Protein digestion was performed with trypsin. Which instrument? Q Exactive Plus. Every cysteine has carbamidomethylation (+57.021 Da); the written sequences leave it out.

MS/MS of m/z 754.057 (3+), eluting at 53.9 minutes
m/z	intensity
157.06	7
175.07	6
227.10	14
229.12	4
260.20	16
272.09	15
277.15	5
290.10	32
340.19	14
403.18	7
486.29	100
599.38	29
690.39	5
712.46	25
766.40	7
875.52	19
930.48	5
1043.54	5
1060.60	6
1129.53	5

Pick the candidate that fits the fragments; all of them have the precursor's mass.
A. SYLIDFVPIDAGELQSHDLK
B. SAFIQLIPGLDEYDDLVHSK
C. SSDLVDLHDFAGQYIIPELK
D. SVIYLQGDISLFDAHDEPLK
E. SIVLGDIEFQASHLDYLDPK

Option C. Series b and y, matched ions: 1 for A, 0 for B, 10 for C, 2 for D and 0 for E.

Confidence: very strong, 99%
Fragment matches:
y4	486.29
b3	290.10
y5	599.38
y6	712.46
y7	875.52
y2	260.20
b3-H2O	272.09
internal IPE	340.19
internal PE	227.10
b2-H2O	157.06
b4	403.18
b2	175.07
y9	1060.60
y18^2	1043.54
internal YI	277.15
internal DL	229.12